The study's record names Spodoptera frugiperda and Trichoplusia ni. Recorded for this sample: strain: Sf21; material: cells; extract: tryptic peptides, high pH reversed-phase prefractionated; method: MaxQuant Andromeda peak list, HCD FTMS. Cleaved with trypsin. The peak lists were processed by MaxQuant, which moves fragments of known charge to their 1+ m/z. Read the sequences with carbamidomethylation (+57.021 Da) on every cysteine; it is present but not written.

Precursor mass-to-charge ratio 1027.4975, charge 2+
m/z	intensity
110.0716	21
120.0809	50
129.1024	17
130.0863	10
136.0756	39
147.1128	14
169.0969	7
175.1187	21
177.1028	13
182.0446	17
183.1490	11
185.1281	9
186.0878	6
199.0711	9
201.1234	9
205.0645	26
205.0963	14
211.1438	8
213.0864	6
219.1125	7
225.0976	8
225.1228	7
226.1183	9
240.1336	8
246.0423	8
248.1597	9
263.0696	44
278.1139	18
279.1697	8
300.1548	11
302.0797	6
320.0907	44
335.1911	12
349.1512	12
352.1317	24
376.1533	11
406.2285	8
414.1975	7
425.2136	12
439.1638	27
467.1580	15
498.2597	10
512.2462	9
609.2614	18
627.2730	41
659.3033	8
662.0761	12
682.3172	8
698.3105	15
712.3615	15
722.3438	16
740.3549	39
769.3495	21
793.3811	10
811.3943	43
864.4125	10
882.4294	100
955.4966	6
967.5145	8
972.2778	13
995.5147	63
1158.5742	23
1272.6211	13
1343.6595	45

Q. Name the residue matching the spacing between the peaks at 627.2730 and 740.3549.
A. The spacing comes out at 113.0819. That corresponds to leucine or isoleucine (L/I), residue mass 113.0841.

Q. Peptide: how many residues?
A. Residues: 19.

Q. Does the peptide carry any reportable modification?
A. Yes. Modification(s): oxidation on M16.

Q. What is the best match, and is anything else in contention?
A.
1. ISSHSDIAALYNALDM[Oxidation]GFL - confident

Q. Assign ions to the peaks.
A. 279.1697 (y2) | 201.1234 (b2) | 425.2136 (b4) | 512.2462 (b5) | 627.2730 (b6) | 740.3549 (b7) | 811.3943 (b8) | 882.4294 (b9) | 995.5147 (b10) | 498.2597 (b10^2+) | 1158.5742 (b11) | 1272.6211 (b12) | 1343.6595 (b13) | 609.2614 (b6-H2O) | 722.3438 (b7-H2O) | 793.3811 (b8-H2O) | 864.4125 (b9-H2O) | 712.3615 (a7) | 967.5145 (a10) | 177.1028 (internal GF-CO) | 185.1281 (internal IA) | 186.0878 (internal NA) | 205.0645 (internal M[Oxidation]G) | 205.0963 (internal GF) | 225.0976 (internal SH) | 263.0696 (internal DM[Oxidation]) | 278.1139 (internal YN) | 300.1548 (internal DIA) | 320.0907 (internal DM[Oxidation]G) | 349.1512 (internal YNA) | 352.1317 (internal M[Oxidation]GF) | 376.1533 (internal LDM[Oxidation]) | 414.1975 (internal NALD) | 467.1580 (internal DM[Oxidation]GF) | 110.0716 (immonium H) | 120.0809 (immonium F) | 136.0756 (immonium Y)

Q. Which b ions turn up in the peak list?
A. b2, b4, b5, b6, b7, b8, b9, b10, b11, b12 and b13.

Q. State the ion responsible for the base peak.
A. mz=882.4294; ion=b9; description=the first 9 residues (ISSHSDIAA), charge 1+

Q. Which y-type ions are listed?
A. y2.

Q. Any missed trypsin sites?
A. None present.